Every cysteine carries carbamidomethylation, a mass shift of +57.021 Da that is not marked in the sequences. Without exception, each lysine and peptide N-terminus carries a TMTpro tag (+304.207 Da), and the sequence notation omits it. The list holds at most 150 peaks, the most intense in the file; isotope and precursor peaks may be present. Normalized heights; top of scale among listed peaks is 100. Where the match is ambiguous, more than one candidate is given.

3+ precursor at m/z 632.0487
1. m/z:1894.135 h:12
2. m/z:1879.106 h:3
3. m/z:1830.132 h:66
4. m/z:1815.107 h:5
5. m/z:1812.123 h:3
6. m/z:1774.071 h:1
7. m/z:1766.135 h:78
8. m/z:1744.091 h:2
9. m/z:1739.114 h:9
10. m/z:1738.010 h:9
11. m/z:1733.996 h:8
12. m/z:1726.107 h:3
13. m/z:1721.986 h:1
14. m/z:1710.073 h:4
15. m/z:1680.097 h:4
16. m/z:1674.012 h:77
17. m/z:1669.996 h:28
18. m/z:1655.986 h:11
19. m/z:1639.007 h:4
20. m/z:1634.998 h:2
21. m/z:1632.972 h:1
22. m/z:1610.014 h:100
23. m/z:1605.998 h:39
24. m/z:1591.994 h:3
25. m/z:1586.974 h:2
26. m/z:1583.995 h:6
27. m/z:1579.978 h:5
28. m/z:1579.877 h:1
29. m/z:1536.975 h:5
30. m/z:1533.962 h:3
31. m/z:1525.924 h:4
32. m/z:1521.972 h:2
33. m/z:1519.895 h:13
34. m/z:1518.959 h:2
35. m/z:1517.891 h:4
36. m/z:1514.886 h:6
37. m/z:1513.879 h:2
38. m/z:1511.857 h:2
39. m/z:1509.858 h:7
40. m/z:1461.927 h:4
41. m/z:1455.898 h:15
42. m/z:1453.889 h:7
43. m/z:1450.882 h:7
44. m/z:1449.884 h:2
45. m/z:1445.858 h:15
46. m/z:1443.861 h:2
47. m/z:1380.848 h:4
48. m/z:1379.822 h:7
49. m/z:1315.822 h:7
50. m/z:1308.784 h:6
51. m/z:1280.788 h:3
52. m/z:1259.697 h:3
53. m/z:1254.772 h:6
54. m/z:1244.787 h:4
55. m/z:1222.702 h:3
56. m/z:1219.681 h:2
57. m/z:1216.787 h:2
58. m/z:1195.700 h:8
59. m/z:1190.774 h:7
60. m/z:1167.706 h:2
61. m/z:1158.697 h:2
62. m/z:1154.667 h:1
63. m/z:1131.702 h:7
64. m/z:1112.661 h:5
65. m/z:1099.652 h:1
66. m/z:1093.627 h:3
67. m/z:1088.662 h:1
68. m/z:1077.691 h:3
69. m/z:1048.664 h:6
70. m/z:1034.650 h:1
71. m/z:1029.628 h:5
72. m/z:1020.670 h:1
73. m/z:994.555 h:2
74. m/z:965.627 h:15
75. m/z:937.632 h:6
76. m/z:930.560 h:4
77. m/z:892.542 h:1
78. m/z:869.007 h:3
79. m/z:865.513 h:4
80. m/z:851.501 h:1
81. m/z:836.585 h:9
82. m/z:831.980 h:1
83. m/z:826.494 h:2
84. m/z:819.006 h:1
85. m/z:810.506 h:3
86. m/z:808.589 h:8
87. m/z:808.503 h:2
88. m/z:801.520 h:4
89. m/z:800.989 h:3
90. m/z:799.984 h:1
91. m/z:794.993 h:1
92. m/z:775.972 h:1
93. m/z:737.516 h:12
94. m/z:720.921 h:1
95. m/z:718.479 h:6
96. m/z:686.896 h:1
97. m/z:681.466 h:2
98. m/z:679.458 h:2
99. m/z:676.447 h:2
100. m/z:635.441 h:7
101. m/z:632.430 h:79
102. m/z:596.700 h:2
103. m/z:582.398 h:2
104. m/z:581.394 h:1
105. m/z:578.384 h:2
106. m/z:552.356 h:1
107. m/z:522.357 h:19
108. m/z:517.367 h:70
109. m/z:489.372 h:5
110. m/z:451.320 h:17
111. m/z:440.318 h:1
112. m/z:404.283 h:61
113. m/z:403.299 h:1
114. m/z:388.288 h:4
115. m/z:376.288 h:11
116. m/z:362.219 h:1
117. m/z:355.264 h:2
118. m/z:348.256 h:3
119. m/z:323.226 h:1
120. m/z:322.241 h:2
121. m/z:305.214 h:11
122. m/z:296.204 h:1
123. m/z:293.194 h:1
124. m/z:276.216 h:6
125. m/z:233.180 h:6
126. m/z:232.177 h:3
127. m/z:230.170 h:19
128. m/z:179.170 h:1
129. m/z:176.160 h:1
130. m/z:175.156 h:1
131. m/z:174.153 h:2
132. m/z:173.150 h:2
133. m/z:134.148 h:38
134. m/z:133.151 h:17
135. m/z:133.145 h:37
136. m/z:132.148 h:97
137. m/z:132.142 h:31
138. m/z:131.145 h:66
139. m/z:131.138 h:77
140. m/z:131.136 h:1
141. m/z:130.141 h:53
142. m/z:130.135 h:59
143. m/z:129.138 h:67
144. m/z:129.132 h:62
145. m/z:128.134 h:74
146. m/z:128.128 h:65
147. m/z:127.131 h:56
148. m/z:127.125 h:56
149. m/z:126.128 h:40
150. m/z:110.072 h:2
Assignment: KVEM[Oxidation]M[Oxidation]IAK (90%)
Mods: oxidation on M4 and oxidation on M5
Chemical formula: C65[13C]21H151N13[15N]6O22S2
Calculated mass: 1893.1249 Da
Backbone bonds with an ion: 7 of 7
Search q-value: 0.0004
Protein match: Aspartate aminotransferase (GOT1, A0A9F2N4W2)
Taxon: Python bivittatus
Measured neutral mass: 1893.124 Da
Order not fixed by the main ion series: none
Annotated peaks:
tag reporter: 132.148
tag reporter: 131.138
tag reporter: 128.134
tag reporter: 129.138
tag reporter: 131.145
tag reporter: 128.128
tag reporter: 129.132
tag reporter: 130.135
tag reporter: 127.125
tag reporter: 127.131
tag reporter: 130.141
tag reporter: 126.128
tag reporter: 134.148
tag reporter: 133.145
tag reporter: 132.142
y2: 522.357
tag reporter: 133.151
y1: 451.320
b3: 965.627
b1: 737.516
precursor: 1894.135
whole tag: 305.214
b2: 836.585
b5-CH4SO: 1195.700
a2: 808.589
y3: 635.441
b7-CH4SO: 1379.822
a3: 937.632
y4-CH4SO: 718.479
b6-CH4SO: 1308.784
b4-CH4SO: 1048.664
b4: 1112.661
y5-CH4SO: 865.513
y7-CH4SO: 1093.627
b5: 1259.697
y6-CH4SO: 994.555
tag reporter: 131.136
b6++: 686.896

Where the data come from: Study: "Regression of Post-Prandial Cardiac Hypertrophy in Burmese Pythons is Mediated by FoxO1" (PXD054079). Sample organism: Python bivittatus. Recorded for this sample: material: heart ventricle tissue; mixed: pooled feeding timepoints (TMT multiplex). Proteins were subjected to digestion with trypsin. Acquisition instrument: Q Exactive HF-X. Fragment peaks have been charge-reduced to 1+ wherever their charge could be determined.